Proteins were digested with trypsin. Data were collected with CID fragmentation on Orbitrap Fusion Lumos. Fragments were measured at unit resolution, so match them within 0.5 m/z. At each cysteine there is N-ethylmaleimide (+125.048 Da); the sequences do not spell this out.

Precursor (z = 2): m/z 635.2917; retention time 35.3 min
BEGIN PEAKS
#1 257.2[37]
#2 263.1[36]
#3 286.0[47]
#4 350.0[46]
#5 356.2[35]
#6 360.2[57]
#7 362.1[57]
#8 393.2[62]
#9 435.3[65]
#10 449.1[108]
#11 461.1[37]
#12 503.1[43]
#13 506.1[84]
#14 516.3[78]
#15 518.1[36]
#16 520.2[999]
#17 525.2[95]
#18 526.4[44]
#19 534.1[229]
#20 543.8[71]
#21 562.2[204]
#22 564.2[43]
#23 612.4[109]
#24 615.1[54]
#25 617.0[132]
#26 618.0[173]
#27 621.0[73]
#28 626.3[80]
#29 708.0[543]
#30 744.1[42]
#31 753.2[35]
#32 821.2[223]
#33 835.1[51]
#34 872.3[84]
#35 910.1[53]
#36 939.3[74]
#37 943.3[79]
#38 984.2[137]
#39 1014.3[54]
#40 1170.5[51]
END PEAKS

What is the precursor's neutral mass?
Neutral mass: 1268.569 Da; formula: (m/z − 1.00728) × 2.

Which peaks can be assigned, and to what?
mz,ion
506.1,y4
708.0,y6
821.2,y7
984.2,y8
1170.5,y10
449.1,b4
562.2,b5
835.1,b8
534.1,a5
626.3,precursor-H2O++

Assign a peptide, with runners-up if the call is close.
VGEYISDAMER (prob. 99%)

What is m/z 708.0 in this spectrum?
m/z 708.0 is identified as y6, representing the last 6 residues (SDAMER), charge 1+.

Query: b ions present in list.
b4, b5 and b8.